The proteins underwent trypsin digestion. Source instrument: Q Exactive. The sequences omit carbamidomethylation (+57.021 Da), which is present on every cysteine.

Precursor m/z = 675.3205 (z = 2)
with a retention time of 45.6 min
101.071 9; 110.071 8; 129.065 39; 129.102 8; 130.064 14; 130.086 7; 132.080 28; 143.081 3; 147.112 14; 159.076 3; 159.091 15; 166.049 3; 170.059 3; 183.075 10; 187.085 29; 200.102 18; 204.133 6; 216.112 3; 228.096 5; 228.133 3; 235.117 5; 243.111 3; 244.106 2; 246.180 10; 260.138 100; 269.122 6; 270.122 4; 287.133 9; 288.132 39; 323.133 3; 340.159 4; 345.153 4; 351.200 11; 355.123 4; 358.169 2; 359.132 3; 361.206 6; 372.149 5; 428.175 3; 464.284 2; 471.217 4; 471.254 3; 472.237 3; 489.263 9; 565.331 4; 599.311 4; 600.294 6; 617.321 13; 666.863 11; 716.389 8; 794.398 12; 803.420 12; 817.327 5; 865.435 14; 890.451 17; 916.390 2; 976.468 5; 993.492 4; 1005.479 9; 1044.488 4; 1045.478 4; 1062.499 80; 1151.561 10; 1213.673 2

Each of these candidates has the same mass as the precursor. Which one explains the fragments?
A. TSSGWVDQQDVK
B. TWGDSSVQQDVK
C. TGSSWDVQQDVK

TWGDSSVQQDVK, labeled B. The matched b and y ions number 5 for A, 12 for B and 7 for C.

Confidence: 0.99
Peak annotations: 101.071 = immonium Q | 129.102 = y_1-H2O | 130.086 = y_1-NH3 | 147.112 = y_1 | 159.091 = immonium W | 216.112 = int WG-CO | 228.133 = int VQ | 244.106 = int WG | 246.180 = y_2 | 260.138 = a_2 | 270.122 = b_2-H2O | 288.132 = b_2 | 345.153 = b_3 | 359.132 = int WGD | 361.206 = y_3 | 372.149 = int QQD | 471.217 = int VQQD | 471.254 = y_4-H2O | 472.237 = y_4-NH3 | 489.263 = y_4 | 599.311 = y_5-H2O | 600.294 = y_5-NH3 | 617.321 = y_5 | 716.389 = y_6 | 803.420 = y_7 | 890.451 = y_8 | 1005.479 = y_9 | 1044.488 = y_10-H2O | 1045.478 = y_10-NH3 | 1062.499 = y_10
Likely co-fragmented peptide: AQSAQAGGDTIFGK (2+), giving 200.102 = b_2 | 204.133 = y_2 | 287.133 = b_3 | 351.200 = y_3 | 358.169 = b_4 | 464.284 = y_4 | 565.331 = y_5 | 794.398 = y_8 | 865.435 = y_9 | 993.492 = y_10 | 1151.561 = y_12